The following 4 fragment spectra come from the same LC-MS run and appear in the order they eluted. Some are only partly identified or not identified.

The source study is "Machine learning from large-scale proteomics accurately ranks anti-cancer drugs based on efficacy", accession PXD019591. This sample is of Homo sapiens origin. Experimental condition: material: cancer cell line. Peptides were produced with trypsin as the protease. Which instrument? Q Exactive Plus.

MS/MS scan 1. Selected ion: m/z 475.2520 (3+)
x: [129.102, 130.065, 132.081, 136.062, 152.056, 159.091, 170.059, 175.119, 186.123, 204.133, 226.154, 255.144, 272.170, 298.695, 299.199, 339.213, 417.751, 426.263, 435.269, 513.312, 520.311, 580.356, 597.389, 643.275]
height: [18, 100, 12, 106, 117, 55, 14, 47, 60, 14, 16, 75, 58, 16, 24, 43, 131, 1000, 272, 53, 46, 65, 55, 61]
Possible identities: {"KASTS(ph)AGRITVPR": "35%", "KAST(ph)SAGRITVPR": "15%", "KAS(ph)TSAGRITVPR": "10%"}
Ion assignments (top candidate): 426.263 = y8-H2O^2+; 435.269 = y8^2+; 255.144 = y2-NH3; 186.123 = y3^2+; 272.170 = y2; 175.119 = y1; 520.311 = y10-H3PO4^2+

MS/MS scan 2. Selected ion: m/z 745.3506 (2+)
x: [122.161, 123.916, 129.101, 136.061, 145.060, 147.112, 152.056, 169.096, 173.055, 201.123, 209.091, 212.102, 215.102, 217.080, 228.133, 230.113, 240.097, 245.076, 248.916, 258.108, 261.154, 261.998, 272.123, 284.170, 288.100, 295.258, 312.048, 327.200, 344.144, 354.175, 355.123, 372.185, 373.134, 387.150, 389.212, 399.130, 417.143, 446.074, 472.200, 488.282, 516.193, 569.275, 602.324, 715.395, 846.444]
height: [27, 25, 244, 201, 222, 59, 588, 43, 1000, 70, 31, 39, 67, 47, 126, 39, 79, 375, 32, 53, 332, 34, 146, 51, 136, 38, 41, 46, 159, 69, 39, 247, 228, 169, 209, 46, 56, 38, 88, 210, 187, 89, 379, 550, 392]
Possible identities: unknown

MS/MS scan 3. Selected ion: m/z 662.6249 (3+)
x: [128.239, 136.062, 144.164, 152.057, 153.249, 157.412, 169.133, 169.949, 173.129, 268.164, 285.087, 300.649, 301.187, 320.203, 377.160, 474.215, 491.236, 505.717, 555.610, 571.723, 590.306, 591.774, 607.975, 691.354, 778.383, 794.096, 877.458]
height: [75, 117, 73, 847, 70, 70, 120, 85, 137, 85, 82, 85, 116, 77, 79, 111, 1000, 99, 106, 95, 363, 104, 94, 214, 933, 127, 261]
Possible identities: none found

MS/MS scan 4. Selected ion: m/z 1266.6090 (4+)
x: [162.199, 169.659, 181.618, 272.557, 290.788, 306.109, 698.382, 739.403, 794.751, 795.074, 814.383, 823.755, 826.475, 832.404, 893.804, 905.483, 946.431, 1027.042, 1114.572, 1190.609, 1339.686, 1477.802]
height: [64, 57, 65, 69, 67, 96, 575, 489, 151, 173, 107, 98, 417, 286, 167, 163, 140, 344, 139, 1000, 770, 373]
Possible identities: unidentified